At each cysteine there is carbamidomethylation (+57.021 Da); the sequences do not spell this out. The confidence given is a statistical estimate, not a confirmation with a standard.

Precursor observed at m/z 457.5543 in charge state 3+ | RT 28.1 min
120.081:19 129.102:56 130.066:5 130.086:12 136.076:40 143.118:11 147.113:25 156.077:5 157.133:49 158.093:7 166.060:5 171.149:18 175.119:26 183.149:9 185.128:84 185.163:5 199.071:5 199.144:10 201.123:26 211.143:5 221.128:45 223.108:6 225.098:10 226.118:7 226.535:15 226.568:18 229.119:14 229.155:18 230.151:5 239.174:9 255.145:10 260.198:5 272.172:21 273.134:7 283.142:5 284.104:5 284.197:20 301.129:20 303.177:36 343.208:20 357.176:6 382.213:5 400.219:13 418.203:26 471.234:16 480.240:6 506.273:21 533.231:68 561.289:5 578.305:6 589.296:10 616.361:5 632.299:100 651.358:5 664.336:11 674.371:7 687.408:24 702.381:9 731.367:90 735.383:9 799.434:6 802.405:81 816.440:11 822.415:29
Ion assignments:
175.119 y1 +R
272.172 y2 +P
343.208 y3 +A
506.273 y4 +Y
664.336 y6 +GT
735.383 y7 +A
822.415 y8 +S
480.240 y9++ +H
158.093 y1-NH3
255.145 y2-NH3
471.234 y9-H2O++
221.128 a2
120.081 immonium F
136.076 immonium Y
Candidates, best first:
1. TFYHSAGTYAPR (prob. 0.99)
PTMs: none
Mass error: -0.3 ppm
Intensity explained: 22%
Backbone bonds with an ion: 8 of 11
Protein's organism: Fervidobacterium pennivorans
Measured neutral mass: 1369.641 Da

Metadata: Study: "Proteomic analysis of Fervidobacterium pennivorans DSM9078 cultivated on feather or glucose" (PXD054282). Source species: Fervidobacterium pennivorans DSM 9078. Sample conditions: strain: DSM 9078; genome: CP003260. Protein digestion was performed with trypsin. The mass spectrometer was Orbitrap Exploris 480.